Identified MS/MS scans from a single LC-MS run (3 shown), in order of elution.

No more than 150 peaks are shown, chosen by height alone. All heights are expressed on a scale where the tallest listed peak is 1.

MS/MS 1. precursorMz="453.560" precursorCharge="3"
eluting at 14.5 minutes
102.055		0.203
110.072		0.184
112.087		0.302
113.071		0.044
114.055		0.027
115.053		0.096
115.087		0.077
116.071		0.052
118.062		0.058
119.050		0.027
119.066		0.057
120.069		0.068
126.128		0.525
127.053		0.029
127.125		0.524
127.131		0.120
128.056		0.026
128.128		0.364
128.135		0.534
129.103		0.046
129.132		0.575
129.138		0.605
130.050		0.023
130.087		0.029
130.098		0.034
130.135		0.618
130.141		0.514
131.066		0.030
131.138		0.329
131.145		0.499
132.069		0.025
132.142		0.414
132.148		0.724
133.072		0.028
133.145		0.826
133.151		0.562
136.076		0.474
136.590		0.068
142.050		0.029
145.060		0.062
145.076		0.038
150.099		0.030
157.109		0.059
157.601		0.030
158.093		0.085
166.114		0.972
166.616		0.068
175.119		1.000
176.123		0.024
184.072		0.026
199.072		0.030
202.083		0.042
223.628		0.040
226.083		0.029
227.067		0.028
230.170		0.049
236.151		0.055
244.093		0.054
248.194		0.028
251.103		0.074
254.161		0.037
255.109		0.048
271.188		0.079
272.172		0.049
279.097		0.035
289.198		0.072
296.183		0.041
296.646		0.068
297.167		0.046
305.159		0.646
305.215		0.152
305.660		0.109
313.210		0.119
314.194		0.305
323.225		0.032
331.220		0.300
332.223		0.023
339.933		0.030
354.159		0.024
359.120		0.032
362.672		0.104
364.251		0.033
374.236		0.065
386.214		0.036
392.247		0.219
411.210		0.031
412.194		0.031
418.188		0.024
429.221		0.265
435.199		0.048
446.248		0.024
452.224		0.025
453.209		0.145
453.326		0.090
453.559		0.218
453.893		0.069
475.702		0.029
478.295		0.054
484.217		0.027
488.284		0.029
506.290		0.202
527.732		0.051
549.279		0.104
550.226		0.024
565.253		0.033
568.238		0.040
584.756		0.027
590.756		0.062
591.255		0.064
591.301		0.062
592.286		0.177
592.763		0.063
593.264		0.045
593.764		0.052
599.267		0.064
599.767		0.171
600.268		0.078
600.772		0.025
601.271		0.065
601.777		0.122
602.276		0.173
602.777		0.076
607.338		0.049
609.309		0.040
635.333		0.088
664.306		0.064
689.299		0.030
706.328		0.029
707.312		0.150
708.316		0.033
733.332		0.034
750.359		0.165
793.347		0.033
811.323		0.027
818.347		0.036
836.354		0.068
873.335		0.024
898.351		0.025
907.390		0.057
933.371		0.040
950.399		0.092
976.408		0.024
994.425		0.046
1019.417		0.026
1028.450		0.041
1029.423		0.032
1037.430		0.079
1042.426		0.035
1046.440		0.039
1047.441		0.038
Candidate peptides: {"[TMTpro]-SNEDYDRR": "99%"}
What each peak is: y1 (175.119) | y2 (331.220) | y2^2+ (166.114) | y3 (446.248) | y3^2+ (223.628) | y4 (609.309) | y4^2+ (305.159) | y5^2+ (362.672) | y7^2+ (484.217) | b1 (392.247) | b2 (506.290) | b3 (635.333) | b4 (750.359) | b6 (1028.450) | y1-H2O (157.109) | y1-NH3 (158.093) | y2-H2O (313.210) | y2-NH3 (314.194) | y2-NH3^2+ (157.601) | y3-NH3 (429.221) | y4-H2O (591.301) | y4-NH3 (592.286) | y4-NH3^2+ (296.646) | y5-H2O (706.328) | y5-NH3 (707.312) | y5-NH3^2+ (354.159) | y6-NH3 (836.354) | y6-H2O^2+ (418.188) | y7-NH3 (950.399) | y7-NH3^2+ (475.702) | b2-H2O (488.284) | b4-NH3 (733.332) | a1 (364.251) | a2 (478.295) | a3 (607.338) | p^3+ (453.559) | int(NE-H2O) (226.083) | int(NE) (244.093) | int(DY-CO) (251.103) | int(DY) (279.097) | int(NED) (359.120) | int(YDR) (435.199) | int(DYDR) (550.226) | imm. E (102.055) | imm. R-NH3 (112.087) | imm. Y (136.076) | tag ion (305.215) | reporter ion (126.128) | reporter ion (127.125) | reporter ion (127.131) | reporter ion (128.128) | reporter ion (128.135) | reporter ion (129.132) | reporter ion (129.138) | reporter ion (130.135) | reporter ion (130.141) | reporter ion (131.138) | reporter ion (131.145) | reporter ion (132.142) | reporter ion (132.148) | reporter ion (133.145) | reporter ion (133.151) | y2^2+ M+1 (166.616) | y1 M+1 (176.123) | y4^2+ M+1 (305.660) | y2 M+1 (332.223) | p^3+ M+1 (453.893) | y5-NH3 M+1 (708.316)

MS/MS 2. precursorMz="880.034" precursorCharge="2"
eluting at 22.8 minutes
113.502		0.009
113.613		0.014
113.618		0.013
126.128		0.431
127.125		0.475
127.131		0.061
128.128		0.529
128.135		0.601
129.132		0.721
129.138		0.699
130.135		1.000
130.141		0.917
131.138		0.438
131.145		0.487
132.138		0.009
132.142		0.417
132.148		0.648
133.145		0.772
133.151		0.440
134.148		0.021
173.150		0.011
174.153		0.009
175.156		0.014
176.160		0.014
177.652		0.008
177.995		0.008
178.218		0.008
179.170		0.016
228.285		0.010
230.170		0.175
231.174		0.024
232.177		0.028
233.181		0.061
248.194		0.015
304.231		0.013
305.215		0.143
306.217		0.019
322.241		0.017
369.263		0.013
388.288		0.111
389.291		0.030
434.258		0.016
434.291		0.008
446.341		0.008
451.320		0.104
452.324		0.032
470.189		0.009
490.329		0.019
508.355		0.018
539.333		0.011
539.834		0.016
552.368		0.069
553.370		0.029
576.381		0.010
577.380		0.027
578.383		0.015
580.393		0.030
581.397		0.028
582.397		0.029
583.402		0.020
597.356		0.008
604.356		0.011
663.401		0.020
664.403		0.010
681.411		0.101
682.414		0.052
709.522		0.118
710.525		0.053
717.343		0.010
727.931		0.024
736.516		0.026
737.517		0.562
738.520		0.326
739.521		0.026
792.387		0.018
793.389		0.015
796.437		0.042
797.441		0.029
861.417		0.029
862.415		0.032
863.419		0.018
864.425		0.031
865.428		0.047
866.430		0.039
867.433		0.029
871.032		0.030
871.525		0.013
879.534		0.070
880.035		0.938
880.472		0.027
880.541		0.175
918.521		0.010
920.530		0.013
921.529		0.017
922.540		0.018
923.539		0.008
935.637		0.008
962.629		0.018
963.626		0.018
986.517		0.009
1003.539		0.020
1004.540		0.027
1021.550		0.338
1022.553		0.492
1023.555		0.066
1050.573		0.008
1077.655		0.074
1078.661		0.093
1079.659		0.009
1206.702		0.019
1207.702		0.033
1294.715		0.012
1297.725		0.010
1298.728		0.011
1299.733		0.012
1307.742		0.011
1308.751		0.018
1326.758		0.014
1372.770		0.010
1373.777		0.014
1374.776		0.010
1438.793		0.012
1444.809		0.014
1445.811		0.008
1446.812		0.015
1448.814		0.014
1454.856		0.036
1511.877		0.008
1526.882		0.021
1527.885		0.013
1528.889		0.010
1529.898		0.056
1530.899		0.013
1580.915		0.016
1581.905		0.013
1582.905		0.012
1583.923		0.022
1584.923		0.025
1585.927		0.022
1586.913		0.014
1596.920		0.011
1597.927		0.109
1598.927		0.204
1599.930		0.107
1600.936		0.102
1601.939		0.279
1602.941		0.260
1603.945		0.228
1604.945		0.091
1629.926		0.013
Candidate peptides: {"[TMTpro]-K[TMTpro]PQDETK[TMTpro] picked at isotope +1": "95%"}
What each peak is: y1 (451.320) | y2 (552.368) | y3 (681.411) | y4 (796.437) | y6 (1021.550) | b1 (737.517) | b3 (962.629) | b4 (1077.655) | b4^2+ (539.333) | b5 (1206.702) | b6 (1307.742) | y1-NH3 (434.291) | y3-H2O (663.401) | y6-H2O (1003.539) | a1 (709.522) | p^2+ (879.534) | int(PQDE) (470.189) | tag ion (305.215) | reporter ion (126.128) | reporter ion (127.125) | reporter ion (127.131) | reporter ion (128.128) | reporter ion (128.135) | reporter ion (129.132) | reporter ion (129.138) | reporter ion (130.135) | reporter ion (130.141) | reporter ion (131.138) | reporter ion (131.145) | reporter ion (132.138) | reporter ion (132.142) | reporter ion (132.148) | reporter ion (133.145) | reporter ion (133.151) | reporter ion (134.148) | tag ion M+1 (306.217) | y1 M+1 (452.324) | b4^2+ M+1 (539.834) | y2 M+1 (553.370) | y3-H2O M+1 (664.403) | y3 M+1 (682.414) | a1 M+1 (710.525) | b1 M+1 (738.520) | b1 M+2 (739.521) | y4 M+1 (797.441) | p^2+ M+1 (880.035) | p^2+ M+2 (880.541) | b3 M+1 (963.626) | y6-H2O M+1 (1004.540) | y6 M+1 (1022.553) | y6 M+2 (1023.555) | b4 M+1 (1078.661) | b4 M+2 (1079.659) | b5 M+1 (1207.702) | b6 M+1 (1308.751)

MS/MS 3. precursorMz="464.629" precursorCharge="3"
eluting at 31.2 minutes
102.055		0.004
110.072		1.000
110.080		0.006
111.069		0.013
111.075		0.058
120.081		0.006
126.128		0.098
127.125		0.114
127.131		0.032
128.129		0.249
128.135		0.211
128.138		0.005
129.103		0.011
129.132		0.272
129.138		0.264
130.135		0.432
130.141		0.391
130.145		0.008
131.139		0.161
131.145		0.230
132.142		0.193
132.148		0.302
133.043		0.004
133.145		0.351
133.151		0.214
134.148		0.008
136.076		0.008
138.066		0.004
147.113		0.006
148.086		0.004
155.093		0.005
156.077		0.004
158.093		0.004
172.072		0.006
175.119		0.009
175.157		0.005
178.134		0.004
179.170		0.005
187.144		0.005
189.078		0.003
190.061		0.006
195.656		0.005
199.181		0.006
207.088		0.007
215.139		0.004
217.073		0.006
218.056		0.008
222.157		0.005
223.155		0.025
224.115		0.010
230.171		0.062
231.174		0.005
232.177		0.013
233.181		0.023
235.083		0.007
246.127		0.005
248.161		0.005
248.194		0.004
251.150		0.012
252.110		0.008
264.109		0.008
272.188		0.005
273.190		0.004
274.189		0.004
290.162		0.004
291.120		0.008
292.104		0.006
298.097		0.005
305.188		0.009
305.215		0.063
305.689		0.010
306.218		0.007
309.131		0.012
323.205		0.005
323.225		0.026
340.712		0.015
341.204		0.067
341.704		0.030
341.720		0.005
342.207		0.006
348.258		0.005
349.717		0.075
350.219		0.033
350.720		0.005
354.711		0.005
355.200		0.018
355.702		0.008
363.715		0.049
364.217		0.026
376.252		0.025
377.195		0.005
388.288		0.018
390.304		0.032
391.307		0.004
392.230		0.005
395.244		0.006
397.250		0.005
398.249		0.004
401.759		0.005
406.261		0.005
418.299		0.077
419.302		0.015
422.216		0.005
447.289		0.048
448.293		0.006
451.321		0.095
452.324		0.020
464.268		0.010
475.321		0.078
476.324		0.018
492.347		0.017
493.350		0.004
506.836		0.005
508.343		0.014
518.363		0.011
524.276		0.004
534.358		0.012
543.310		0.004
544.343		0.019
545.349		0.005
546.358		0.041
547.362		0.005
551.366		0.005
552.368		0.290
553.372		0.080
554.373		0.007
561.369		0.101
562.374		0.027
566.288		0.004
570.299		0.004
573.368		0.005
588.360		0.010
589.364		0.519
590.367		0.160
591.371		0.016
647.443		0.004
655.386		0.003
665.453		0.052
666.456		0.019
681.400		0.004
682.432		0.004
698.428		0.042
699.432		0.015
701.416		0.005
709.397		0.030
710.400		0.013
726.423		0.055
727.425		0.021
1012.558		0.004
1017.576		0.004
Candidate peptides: {"[TMTpro]-IGNHITK[TMTpro] picked at isotope +1": "99%"}
What each peak is: y1 (451.321) | y2 (552.368) | y3 (665.453) | y4^2+ (401.759) | b1 (418.299) | b2 (475.321) | b3 (589.364) | b4 (726.423) | b4^2+ (363.715) | y2-H2O (534.358) | y3-H2O (647.443) | b4-NH3 (709.397) | b4-H2O^2+ (354.711) | b4-NH3^2+ (355.200) | a1 (390.304) | a3 (561.369) | a4 (698.428) | int(GN) (172.072) | int(IT-CO) (187.144) | int(IT) (215.139) | int(HI-CO) (223.155) | int(NH-CO) (224.115) | int(HI) (251.150) | int(NH) (252.110) | int(GNH) (309.131) | int(GNHI) (422.216) | imm. H (110.072) | tag ion (305.215) | reporter ion (126.128) | reporter ion (127.125) | reporter ion (127.131) | reporter ion (128.129) | reporter ion (128.135) | reporter ion (128.138) | reporter ion (129.132) | reporter ion (129.138) | reporter ion (130.135) | reporter ion (130.141) | reporter ion (130.145) | reporter ion (131.139) | reporter ion (131.145) | reporter ion (132.142) | reporter ion (132.148) | reporter ion (133.145) | reporter ion (133.151) | reporter ion (134.148) | imm. H M+1 (111.075) | tag ion M+1 (306.218) | b4-NH3^2+ M+1 (355.702) | b4^2+ M+1 (364.217) | a1 M+1 (391.307) | b1 M+1 (419.302) | y1 M+1 (452.324) | b2 M+1 (476.324) | y2 M+1 (553.372) | y2 M+2 (554.373) | a3 M+1 (562.374) | b3 M+1 (590.367) | b3 M+2 (591.371) | y3 M+1 (666.456) | a4 M+1 (699.432) | b4-NH3 M+1 (710.400) | b4 M+1 (727.425)

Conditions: Sample conditions: organism: Homo sapiens; influenza A virus; strain: A549; material: cells; fraction: F13. Protease used: trypsin. Fragmentation technique: HCD.